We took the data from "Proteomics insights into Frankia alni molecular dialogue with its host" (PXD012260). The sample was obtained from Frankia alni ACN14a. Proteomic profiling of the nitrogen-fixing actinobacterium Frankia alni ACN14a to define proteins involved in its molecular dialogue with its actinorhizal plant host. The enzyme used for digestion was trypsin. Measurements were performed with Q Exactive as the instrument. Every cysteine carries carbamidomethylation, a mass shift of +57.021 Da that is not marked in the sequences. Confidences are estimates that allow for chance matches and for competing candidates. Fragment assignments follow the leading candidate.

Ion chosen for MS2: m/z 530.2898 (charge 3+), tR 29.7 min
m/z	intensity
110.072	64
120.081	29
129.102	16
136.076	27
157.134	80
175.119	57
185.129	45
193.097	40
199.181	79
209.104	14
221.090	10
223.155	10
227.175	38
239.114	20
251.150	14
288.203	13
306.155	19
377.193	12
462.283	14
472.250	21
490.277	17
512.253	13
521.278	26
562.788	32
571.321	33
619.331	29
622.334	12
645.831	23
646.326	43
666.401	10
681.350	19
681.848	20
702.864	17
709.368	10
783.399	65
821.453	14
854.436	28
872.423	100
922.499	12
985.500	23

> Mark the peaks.
157.134 a2+, 783.399 y7+, 110.072 H immonium, 175.119 y1+, 185.129 b2+, 646.326 y12++, 571.321 y5+, 854.436 y8+, 472.250 y4+, 306.155 internal HAP, 702.864 y13++

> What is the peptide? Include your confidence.
ALIAQTHAPDVPAER, almost certain, 99%